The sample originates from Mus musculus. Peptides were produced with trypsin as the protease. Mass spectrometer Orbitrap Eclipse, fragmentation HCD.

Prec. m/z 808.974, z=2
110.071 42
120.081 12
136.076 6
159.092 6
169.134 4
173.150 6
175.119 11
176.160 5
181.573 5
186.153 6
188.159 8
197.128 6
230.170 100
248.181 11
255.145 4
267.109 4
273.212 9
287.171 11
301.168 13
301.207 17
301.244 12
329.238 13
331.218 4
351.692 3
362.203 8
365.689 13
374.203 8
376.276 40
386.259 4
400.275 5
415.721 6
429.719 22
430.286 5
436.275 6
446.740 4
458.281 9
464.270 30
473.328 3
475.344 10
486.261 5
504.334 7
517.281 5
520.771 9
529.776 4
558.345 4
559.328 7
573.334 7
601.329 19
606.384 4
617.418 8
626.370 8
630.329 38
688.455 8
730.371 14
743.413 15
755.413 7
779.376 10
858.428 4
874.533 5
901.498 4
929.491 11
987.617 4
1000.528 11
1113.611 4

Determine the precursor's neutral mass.
The value is 1615.933 Da, the product of (m/z − 1.00728) and 2.

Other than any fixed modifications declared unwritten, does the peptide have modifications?
Yes, modified as follows: a TMT 6/10/11-plex tag on the N-terminus and a TMT 6/10/11-plex tag on K10.

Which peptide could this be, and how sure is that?
[TMT6plex]-VEGDIWALQK[TMT6plex] (confidence 0.99)

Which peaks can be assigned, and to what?
159.092 = imm. W; 230.170 = cleaved tag; 301.244 = a1; 329.238 = b1; 376.276 = y1; 430.286 = a2; 458.281 = b2; 504.334 = y2; 617.418 = y3; 630.329 = b4; 688.455 = y4; 743.413 = b5; 874.533 = y5; 901.498 = a6; 929.491 = b6; 987.617 = y6; 1000.528 = b7; 1113.611 = b8

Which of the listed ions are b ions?
b1, b2, b4, b5, b6, b7 and b8.

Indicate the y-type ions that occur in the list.
y1, y2, y3, y4, y5 and y6.

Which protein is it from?
Large ribosomal subunit protein mL49 (Mrpl49, Q9CQ40), residues 113 to 122.